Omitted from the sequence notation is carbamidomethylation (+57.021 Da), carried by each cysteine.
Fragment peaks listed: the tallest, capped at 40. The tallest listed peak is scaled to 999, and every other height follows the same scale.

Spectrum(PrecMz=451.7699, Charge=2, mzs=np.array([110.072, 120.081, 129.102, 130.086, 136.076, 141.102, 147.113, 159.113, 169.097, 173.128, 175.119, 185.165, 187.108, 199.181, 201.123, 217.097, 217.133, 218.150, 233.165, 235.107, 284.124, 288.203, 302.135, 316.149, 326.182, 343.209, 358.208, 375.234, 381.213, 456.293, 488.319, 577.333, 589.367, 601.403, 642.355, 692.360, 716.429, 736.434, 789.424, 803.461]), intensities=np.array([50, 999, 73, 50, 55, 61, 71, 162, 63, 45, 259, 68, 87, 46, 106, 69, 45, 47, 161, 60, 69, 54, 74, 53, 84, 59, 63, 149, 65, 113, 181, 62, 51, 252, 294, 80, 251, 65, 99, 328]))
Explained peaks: {"y1 +R": 175.119, "y2 +I": 288.203, "y3 +S": 375.234, "y4 +I": 488.319, "y5 +L": 601.403, "y6 +D": 716.429, "y7 +S": 803.461, "b2 +VS": 187.108, "b3 +D": 302.135, "y3-NH3": 358.208, "b2-H2O": 169.097, "b3-H2O": 284.124, "a2": 159.113, "SDL internal": 316.149}
Rank 1: VSDLISIR, secure
Molecular formula: C39H71N11O13
Precursor error: +2.2 ppm
Cleavages seen: 7 of 7
Observed mass: 901.525 Da

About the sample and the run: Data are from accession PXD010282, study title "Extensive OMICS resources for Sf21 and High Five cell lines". The study covers Spodoptera frugiperda and Trichoplusia ni. Sample details: strain: Sf21; material: cells; extract: tryptic peptides, high pH reversed-phase prefractionated; method: MaxQuant Andromeda peak list, HCD FTMS. The sample was digested using trypsin. Multiply charged fragments may be listed at their singly charged m/z, since the data were charge-deconvoluted.